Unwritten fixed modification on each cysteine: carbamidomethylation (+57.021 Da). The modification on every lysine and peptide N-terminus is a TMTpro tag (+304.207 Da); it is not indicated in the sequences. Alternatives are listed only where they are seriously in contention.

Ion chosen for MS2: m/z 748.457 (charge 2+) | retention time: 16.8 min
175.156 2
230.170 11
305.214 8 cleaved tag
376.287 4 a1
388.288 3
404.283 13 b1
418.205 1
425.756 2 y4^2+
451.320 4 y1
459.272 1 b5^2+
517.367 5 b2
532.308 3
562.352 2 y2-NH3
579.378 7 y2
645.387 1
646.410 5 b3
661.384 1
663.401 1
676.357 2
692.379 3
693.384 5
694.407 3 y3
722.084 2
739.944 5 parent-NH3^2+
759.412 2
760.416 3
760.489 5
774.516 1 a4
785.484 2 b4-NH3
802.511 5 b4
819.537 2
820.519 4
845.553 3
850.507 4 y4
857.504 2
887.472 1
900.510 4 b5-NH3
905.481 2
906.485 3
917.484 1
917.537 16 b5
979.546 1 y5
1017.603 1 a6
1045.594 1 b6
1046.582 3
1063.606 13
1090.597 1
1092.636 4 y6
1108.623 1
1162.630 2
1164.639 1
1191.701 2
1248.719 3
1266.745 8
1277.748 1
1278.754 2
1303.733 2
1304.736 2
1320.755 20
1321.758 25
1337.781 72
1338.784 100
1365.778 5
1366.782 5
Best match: VLERDQK
Estimated probability: 0.99
Modifications: only the fixed ones; Calculated monoisotopic mass: 1494.9015 Da; Share of listed intensity explained: 23%; Backbone bonds with an ion: 6 of 6; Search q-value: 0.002; Order not fixed by the main ion series: none

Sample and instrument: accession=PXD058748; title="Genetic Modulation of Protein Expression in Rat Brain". Species: Rattus norvegicus. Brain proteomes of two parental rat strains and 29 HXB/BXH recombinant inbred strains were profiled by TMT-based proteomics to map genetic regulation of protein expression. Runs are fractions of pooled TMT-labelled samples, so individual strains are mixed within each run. Sample details: material: whole brain. The proteins had been digested by trypsin. For these measurements the instrument was Orbitrap Fusion and fragmentation was done by HCD.